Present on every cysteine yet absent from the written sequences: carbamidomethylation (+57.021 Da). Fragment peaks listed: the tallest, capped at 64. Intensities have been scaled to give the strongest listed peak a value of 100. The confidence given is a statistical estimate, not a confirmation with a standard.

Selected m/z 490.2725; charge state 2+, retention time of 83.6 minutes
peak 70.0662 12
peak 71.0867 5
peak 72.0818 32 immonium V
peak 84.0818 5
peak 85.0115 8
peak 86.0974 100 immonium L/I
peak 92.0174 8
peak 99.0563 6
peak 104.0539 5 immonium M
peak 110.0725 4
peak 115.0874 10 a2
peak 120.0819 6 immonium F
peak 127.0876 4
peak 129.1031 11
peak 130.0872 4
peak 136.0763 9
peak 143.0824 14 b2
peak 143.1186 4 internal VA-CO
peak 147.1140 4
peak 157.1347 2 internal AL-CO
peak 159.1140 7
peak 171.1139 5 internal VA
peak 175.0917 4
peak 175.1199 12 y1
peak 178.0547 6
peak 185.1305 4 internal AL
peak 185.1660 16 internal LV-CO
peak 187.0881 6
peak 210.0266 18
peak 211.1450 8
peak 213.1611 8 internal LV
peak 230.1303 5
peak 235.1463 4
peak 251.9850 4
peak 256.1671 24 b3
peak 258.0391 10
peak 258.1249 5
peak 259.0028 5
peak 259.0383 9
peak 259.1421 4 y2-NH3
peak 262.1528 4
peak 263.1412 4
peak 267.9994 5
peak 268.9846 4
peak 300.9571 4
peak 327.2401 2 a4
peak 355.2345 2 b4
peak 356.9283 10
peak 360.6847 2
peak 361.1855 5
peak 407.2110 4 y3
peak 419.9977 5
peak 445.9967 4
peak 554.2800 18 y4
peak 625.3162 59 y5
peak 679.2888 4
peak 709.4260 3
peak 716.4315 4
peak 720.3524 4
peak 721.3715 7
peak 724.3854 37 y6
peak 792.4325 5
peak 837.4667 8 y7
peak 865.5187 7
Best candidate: AALVAFMTR
Estimated confidence: 99%
Lower-ranked matches: nothing close
Theoretical neutral mass: 978.5321 Da
Mass error: -1.7 ppm
Explained intensity: 60%
Cleavages seen: 6 of 8
Precursor neutral mass: 978.530 Da

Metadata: Digested with trypsin. The instrument in this experiment was Q Exactive.